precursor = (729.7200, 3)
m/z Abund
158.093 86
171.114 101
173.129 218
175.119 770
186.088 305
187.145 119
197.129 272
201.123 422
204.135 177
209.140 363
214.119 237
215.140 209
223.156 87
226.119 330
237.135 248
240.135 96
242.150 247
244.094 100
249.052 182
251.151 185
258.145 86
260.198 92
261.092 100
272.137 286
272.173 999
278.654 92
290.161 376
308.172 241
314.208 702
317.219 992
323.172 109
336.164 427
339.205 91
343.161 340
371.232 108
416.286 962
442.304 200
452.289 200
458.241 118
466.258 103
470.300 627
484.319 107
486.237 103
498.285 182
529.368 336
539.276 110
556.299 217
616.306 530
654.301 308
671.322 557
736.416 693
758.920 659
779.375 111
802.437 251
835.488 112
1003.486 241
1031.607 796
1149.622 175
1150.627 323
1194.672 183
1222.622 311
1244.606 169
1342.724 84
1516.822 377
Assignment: DQRRDPPQYPVVPVHLDR (prob. 90%)
Chemical formula: C96H151N31O28 | Calculated monoisotopic mass: 2186.1345 Da | Taxon: Homo sapiens | Order not fixed by the main ion series: D1-Q2, P6-Q8, P10-V11, P13-D17
Labelled peaks: 158.093 y(1)-NH3+, 175.119 y(1)+, 244.094 b(2)+, 272.137 y(2)-H2O+, 278.654 b(4)++, 323.172 internal PPQ, 336.164 b(5)++, 486.237 internal PPQY, 539.276 b(4)-NH3+, 556.299 b(4)+, 654.301 b(5)-NH3+, 671.322 b(5)+, 736.416 y(6)+, 758.920 y(13)++, 835.488 y(7)+, 1031.607 y(9)+, 1194.672 y(10)+, 1516.822 y(13)+

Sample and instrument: Sample: Homo sapiens. The sample: material: colon mucosa biopsy (sigmoid); clinical group: ulcerative colitis (non-inflamed tissue); method: nanoLC C18, Q Exactive Plus, positive DDA, label-free. Enzymatic digestion was performed using trypsin. Spectra were acquired by HCD fragmentation.